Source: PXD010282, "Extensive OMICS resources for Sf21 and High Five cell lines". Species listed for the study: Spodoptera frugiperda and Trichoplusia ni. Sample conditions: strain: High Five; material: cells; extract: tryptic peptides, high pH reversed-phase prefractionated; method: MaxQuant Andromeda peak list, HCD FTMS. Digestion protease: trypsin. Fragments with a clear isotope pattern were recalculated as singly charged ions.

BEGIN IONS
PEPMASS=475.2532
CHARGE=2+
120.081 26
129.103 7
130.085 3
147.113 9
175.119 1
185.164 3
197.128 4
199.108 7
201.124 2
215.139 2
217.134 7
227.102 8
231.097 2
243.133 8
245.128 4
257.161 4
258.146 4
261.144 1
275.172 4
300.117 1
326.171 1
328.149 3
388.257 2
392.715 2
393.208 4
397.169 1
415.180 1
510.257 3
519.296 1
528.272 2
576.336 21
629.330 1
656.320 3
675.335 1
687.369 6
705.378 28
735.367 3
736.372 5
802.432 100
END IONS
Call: FPETSLQK
Chance of being right: 99%
Chemical formula: C43H68N10O14
Calculated mass: 948.4916 Da
Intensity explained: 86%
Precursor neutral mass: 948.492 Da
Ion assignments: 120.081 -> imm F, 129.103 -> y1-H2O, 130.085 -> y1-NH3, 147.113 -> y1, 199.108 -> internal-PE-CO, 201.124 -> internal-SL, 217.134 -> a2, 227.102 -> internal-PE, 231.097 -> internal-ET, 245.128 -> b2, 257.161 -> y2-H2O, 258.146 -> y2-NH3, 275.172 -> y2, 328.149 -> internal-PET, 388.257 -> y3, 392.715 -> y7-H2O^2, 393.208 -> y7-NH3^2, 415.180 -> internal-PETS, 576.336 -> y5, 675.335 -> b6, 687.369 -> y6-H2O, 705.378 -> y6, 802.432 -> y7